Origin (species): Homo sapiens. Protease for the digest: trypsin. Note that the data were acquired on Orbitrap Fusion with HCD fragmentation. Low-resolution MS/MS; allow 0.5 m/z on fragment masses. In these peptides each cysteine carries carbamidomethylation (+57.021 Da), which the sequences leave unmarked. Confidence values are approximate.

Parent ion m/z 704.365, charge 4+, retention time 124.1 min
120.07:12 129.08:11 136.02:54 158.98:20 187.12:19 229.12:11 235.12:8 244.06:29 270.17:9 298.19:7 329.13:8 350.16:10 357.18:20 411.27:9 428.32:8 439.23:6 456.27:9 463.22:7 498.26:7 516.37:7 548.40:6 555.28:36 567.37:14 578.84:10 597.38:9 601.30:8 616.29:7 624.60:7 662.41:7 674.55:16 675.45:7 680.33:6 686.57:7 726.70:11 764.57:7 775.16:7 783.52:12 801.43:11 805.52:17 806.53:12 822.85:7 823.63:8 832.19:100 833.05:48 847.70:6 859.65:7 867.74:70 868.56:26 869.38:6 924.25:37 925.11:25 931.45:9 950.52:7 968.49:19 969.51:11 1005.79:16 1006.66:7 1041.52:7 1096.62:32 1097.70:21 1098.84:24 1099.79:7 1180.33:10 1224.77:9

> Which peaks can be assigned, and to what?
601.30 is y5 | 801.43 is y7 +AE | 1096.62 is y10 +PVV | 1224.77 is y11 +K | 726.70 is y13++ +NL | 783.52 is y14++ +N | 832.19 is y15++ +P | 555.28 is y15+++ | 867.74 is y16++ +A | 578.84 is y16+++ | 924.25 is y17++ +L | 1005.79 is y18++ +Y | 1180.33 is y21++ +YDA | 187.12 is b2 +DA | 244.06 is b3 +G | 357.18 is b4 +L | 456.27 is b5 +V | 805.52 is b8 +YDA | 968.49 is b9 +Y | 129.08 is y1-H2O | 950.52 is b9-H2O | 428.32 is a5 | 1098.84 is y20++ or b21-H2O++ | 120.07 is immonium F | 136.02 is immonium Y | 969.51 is b9 13C | 1097.70 is y10 13C

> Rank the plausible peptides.
- DAGLVYDAYLAPNNLKPVVAEFYGSK (prob. 0.99)

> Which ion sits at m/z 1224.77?
What appears at m/z 1224.77 is y11, namely the last 11 residues (KPVVAEFYGSK), charge 1+.

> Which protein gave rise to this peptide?
Serotransferrin (TF, P02787), residues 82 to 107.

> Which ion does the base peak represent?
Ion y15++ is the peak at m/z 832.19: the last 15 residues (PNNLKPVVAEFYGSK), charge 2+.

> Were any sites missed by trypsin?
The peptide contains none.